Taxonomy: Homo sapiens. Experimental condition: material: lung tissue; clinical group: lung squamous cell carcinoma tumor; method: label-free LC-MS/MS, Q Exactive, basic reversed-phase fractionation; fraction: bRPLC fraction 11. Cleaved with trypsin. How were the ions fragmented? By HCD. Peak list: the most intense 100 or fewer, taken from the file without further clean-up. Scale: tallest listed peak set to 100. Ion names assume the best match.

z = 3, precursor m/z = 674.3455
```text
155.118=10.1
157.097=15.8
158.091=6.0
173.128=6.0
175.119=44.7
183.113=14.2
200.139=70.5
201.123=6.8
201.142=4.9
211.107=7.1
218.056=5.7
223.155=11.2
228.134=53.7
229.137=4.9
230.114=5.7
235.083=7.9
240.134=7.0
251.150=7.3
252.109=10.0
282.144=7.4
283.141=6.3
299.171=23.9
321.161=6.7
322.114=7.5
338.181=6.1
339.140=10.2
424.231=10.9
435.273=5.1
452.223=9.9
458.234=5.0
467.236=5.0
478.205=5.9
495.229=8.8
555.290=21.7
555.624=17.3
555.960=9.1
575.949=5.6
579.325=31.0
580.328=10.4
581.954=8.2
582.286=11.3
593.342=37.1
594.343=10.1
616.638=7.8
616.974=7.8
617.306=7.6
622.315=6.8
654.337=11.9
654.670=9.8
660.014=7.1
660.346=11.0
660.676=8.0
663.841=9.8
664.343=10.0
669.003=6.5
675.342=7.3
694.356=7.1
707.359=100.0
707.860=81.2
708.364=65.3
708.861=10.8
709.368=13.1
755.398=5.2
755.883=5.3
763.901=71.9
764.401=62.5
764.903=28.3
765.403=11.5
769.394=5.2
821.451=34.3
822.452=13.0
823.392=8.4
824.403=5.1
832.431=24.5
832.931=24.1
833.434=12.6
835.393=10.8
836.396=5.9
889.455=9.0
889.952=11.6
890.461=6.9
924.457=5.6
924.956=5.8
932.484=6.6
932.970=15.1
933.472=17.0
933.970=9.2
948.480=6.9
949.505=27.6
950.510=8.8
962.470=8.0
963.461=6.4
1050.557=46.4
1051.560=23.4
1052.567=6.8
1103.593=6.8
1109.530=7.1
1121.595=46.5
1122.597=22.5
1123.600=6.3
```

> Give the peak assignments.
y1 (175.119), y2 (338.181), y4 (579.325), y5 (694.356), y6 (823.392), y10^2 (663.841), y11^2 (707.359), y12^2 (763.901), y13^2 (832.431), y13^3 (555.290), y14^2 (889.455), y15^2 (932.970), y15^3 (622.315), b1 (157.097), b4 (495.229), b11^2 (664.343), y1-NH3 (158.091), y7-NH3 (962.470), y8-NH3 (1109.530), y12-NH3^2 (755.398), y15-NH3^2 (924.457), b4-NH3 (478.205), a4 (467.236), SNH internal (339.140), SNHI internal (452.223), y13^3 13C (555.624), y13^3 13C2 (555.960), y4 13C (580.328), y11^2 13C (707.860), y12^2 13C (764.401), y12^2 13C2 (764.903), y12^2 13C3 (765.403), y6 13C (824.403), y13^2 13C (832.931), y13^2 13C2 (833.434), y14^2 13C (889.952), y14^2 13C2 (890.461), y15-NH3^2 13C (924.956), y15^2 13C (933.472), y15^2 13C2 (933.970)

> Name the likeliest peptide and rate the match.
(+43.01)-LSNHISSLFREDQIYR
Probability correct: 99%
Other contenders: none
Likely also present: NLATQLDSAFIR/2 at m/z 674.86, with b2 (228.134), b3 (299.171), y3 (435.273), y5 (593.342), y6 (708.364), y7 (821.451), y8 (949.505), y9 (1050.557), y10 (1121.595)